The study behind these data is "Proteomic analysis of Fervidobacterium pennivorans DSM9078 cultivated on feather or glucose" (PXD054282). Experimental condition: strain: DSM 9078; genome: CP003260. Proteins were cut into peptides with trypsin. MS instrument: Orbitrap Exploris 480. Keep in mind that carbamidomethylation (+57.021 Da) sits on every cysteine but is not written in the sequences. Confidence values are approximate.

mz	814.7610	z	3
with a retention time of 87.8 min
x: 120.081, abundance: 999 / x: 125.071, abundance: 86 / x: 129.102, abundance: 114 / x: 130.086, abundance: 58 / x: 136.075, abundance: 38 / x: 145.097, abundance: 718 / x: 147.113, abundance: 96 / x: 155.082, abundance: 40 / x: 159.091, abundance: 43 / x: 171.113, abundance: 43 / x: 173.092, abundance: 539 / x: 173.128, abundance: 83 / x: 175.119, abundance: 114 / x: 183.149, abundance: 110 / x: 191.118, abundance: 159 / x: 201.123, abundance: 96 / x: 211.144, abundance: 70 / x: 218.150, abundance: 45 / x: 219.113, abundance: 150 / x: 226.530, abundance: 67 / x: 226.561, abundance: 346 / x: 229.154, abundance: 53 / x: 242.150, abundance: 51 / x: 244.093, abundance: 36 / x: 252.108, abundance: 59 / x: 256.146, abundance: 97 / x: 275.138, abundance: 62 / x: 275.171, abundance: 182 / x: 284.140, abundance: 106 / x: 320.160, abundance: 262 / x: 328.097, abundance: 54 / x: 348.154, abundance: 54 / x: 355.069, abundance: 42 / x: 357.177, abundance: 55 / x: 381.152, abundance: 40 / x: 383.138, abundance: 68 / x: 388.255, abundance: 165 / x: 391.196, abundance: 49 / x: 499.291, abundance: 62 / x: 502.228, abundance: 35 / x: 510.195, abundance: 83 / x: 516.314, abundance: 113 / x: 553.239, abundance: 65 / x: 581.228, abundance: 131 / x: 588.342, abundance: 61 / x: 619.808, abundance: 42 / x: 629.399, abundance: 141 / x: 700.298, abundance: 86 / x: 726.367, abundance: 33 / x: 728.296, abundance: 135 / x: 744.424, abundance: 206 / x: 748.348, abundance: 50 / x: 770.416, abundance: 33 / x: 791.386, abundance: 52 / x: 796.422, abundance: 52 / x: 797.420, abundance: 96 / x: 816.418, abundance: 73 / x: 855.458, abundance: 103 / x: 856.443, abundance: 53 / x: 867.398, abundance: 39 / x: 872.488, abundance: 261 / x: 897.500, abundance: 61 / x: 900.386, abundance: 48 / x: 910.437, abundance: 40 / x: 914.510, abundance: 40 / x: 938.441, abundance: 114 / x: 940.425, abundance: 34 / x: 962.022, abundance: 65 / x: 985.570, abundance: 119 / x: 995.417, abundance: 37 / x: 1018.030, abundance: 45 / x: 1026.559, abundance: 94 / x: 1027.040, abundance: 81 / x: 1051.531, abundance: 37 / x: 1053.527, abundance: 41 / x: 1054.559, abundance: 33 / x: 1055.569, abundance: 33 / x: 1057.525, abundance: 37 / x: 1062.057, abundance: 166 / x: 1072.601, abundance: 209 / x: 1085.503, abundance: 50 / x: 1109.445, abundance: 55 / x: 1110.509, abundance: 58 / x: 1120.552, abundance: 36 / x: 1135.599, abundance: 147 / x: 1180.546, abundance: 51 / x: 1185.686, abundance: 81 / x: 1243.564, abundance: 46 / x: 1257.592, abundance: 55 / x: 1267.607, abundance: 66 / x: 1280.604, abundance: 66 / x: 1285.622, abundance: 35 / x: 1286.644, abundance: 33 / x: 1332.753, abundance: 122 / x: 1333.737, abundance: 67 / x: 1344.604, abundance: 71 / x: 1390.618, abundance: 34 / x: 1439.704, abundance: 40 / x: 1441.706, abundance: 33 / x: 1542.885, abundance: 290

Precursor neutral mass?
2441.261 Da, i.e. (m/z − 1.00728) × 3.

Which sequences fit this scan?
TAFAEEGGHPIFLSIQDIQLGAK
Assignment confidence: confident, 99%
Not ruled out: -

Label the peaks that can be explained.
147.11  y1
218.15  y2
275.17  y3
388.26  y4
516.31  y5
629.40  y6
744.42  y7
872.49  y8
985.57  y9
1072.60  y10
1185.69  y11
1332.75  y12
1542.89  y14
897.50  y17++
962.02  y18++
1062.06  y20++
1135.60  y21++
173.09  b2
320.16  b3
391.20  b4
900.39  b9
1257.59  b12
129.10  y1-H2O
130.09  y1-NH3
201.12  y2-NH3
499.29  y5-NH3
855.46  y8-NH3
1055.57  y10-NH3
1018.03  y19-NH3++
155.08  b2-H2O
502.23  b5-H2O
1439.70  b14-H2O
145.10  a2
171.11  internal-LG
183.15  internal-PI-CO
191.12  internal-AF-CO
211.14  internal-PI
219.11  internal-AF
242.15  internal-IQ
244.09  internal-QD
252.11  internal-GGH
348.15  internal-FAE
357.18  internal-IQD
381.15  internal-EGGH
120.08  immonium F